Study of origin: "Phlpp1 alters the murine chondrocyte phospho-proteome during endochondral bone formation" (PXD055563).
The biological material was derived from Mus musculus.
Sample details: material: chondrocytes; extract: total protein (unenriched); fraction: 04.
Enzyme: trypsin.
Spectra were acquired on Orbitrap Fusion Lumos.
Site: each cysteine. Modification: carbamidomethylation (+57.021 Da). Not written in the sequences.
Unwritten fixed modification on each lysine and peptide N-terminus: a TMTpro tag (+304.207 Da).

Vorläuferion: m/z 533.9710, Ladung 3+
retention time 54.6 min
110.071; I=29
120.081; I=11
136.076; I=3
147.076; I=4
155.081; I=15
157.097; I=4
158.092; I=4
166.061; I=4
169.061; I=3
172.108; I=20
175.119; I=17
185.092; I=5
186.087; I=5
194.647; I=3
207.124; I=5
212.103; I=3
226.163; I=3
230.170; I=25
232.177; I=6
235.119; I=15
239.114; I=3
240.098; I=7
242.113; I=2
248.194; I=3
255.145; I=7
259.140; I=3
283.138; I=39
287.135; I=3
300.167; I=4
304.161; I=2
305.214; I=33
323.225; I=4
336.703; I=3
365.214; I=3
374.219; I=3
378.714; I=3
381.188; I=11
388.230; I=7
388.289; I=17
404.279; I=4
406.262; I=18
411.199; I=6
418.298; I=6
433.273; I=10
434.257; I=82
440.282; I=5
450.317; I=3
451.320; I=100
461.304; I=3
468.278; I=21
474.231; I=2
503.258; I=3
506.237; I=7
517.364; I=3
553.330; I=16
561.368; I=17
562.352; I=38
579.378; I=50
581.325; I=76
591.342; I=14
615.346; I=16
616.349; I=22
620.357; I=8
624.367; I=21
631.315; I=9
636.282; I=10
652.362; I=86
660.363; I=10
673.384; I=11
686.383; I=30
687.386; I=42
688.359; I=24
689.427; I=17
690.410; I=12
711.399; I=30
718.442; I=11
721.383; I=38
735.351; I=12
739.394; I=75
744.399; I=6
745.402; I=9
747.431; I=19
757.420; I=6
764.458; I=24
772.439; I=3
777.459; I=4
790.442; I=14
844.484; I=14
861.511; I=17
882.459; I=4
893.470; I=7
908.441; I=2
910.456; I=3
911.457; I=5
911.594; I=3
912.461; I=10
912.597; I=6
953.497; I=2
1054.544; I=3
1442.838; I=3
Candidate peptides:
1. EFASPGQQK (0.99)
Calculated mass: 1598.8914 Da
Backbone bonds with an ion: 8 of 8
Observed mass: 1598.891 Da
Residues the ladder does not order: none
Assigned peaks: F immonium at 120.081, int PG at 155.081, int SP-28 at 157.097, int GQ-28 at 158.092, int SP at 185.092, int GQ at 186.087, y1^2 at 226.163, int SPG at 242.113, int PGQ at 283.138, tag ion at 305.214, y4-17^2 at 374.219, a1 at 406.262, int PGQQ at 411.199, b1 at 434.257, y1 at 451.320, a2 at 553.330, y2-18 at 561.368, y2-17 at 562.352, y2 at 579.378, b2 at 581.325, a3 at 624.367, b3 at 652.362, y3-18 at 689.427, y3-17 at 690.410, a4 at 711.399, b4-18 at 721.383, b4 at 739.394, y4-17 at 747.431, y4 at 764.458, y5-17 at 844.484, y5 at 861.511, b6 at 893.470